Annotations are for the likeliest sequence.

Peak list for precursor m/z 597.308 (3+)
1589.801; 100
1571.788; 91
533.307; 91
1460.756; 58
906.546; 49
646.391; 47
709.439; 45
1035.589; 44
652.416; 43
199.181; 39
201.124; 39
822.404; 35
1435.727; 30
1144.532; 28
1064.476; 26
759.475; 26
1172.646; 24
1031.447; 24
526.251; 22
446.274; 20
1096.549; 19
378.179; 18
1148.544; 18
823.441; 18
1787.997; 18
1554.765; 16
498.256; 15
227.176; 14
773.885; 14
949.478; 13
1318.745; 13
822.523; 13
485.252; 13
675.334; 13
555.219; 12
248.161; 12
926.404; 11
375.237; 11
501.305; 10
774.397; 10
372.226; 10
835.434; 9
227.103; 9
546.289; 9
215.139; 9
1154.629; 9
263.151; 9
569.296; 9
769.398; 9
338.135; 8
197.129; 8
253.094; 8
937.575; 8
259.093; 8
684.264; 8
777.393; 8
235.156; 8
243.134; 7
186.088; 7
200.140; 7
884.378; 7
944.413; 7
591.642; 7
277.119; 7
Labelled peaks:
375.237,y3 +VTR
446.274,y4 +A
533.307,y5 +S
646.391,y6 +L
759.475,y7 +L
906.546,y8 +F
1035.589,y9 +E
1172.646,y10 +H
1460.756,y13 +SSN
1589.801,y14 +E
201.124,b2 +SL
884.378,b8
1031.447,b9 +F
1144.532,b10 +L
1154.629,y10-H2O
1571.788,y14-H2O
199.181,int(LL-CO)
215.139,int(LE-CO)
227.176,int(LL)
243.134,int(LE)
277.119,int(EF)
Top hit: SLESSNHEFLLSAVTR (confidence 99%)
Modifications: none; Monoisotopic mass: 1788.9006 Da; Matched intensity: 55%; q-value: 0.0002; Organism: Saccharomyces cerevisiae; Neutral mass: 1788.902 Da; Order not shown by the fragments: S1-L2, S4-N6, V14-R16

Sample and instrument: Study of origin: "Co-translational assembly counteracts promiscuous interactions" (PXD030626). The sample was taken from Saccharomyces cerevisiae. The sample: material: affinity pull-down eluate. Protease used: trypsin. Spectra from Orbitrap Fusion Lumos. Fragments with a clear isotope pattern were recalculated as singly charged ions.